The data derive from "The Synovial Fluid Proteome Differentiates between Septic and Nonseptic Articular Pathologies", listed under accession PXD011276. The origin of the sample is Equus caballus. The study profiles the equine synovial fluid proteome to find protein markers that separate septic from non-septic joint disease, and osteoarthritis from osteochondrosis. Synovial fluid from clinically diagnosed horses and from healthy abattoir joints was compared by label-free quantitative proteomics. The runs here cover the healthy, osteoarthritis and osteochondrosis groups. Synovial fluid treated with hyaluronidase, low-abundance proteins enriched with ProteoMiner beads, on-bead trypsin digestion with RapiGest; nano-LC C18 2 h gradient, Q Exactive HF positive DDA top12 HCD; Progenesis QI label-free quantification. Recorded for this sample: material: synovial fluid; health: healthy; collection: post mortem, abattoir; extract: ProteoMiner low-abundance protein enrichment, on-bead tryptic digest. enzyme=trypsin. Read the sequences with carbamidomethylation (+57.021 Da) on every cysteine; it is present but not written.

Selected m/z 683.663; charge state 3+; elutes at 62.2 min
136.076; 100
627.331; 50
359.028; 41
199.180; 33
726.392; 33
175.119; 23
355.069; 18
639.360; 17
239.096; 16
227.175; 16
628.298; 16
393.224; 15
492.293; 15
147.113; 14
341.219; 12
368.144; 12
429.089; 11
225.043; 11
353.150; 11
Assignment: LLNLDGTCADSYSFVFAR
Est. probability: 90%
Theoretical neutral mass: 2047.9673 Da
Intensity explained: 57%
Backbone bonds with an ion: 7 of 17
Measured neutral mass: 2047.967 Da
Annotation:
ion	m/z
y1	175.12
y3	393.22
y4	492.29
y5	639.36
y6	726.39
b2	227.18
b3	341.22
a2	199.18
imm. Y	136.08